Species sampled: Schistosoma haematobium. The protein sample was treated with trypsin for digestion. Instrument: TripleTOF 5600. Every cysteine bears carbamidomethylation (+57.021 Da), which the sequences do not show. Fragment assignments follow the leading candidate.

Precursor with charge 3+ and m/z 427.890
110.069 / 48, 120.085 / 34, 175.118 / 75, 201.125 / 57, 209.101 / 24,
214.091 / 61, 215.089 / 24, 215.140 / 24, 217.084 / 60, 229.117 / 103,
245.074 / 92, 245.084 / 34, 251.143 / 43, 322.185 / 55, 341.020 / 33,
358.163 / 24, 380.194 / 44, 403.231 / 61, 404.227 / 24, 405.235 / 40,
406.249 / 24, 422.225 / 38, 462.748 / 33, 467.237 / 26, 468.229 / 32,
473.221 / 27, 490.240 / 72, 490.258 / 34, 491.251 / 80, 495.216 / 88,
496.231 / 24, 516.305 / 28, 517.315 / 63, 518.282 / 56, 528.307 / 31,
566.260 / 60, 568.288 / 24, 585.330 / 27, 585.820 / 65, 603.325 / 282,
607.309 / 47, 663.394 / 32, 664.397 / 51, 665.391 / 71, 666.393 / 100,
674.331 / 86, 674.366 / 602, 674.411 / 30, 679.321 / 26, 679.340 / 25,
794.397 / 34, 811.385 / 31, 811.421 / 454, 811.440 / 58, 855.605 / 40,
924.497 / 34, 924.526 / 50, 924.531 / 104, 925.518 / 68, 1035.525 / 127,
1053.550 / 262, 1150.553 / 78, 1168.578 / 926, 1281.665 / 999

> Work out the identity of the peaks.
- 175.118: y1 +R
- 490.240: y3 +WE
- 603.325: y4 +L
- 674.366: y5 +A
- 811.421: y6 +H
- 924.497: y7 +L
- 462.748: y7²⁺
- 1053.550: y8 +E
- 1168.578: y9 +D
- 229.117: b2 +LD
- 358.163: b3 +E
- 679.340: b6 +LHA
- 473.221: y3-NH3
- 794.397: y6-NH3
- 1035.525: y8-H2O
- 518.282: y8-H2O²⁺
- 1150.553: y9-H2O
- 201.125: a2
- 1281.665: parent
- 209.101: int. HA
- 217.084: int. DE-CO
- 245.074: int. DE
- 322.185: int. LHA
- 380.194: int. ELH
- 495.216: int. DELH
- 110.069: imm(H)

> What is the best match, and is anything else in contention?
LDELHALWER
Assignment confidence: confident

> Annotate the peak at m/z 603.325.
m/z 603.325 represents y4, namely the last 4 residues (LWER), charge 1+.

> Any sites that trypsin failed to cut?
Count: 0.

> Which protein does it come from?
Spectrin alpha chain, non-erythrocytic 1, variant 2 (SPTAN1_2, A0A922LYJ8), residues 126 to 135.

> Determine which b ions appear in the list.
b2, b3 and b6.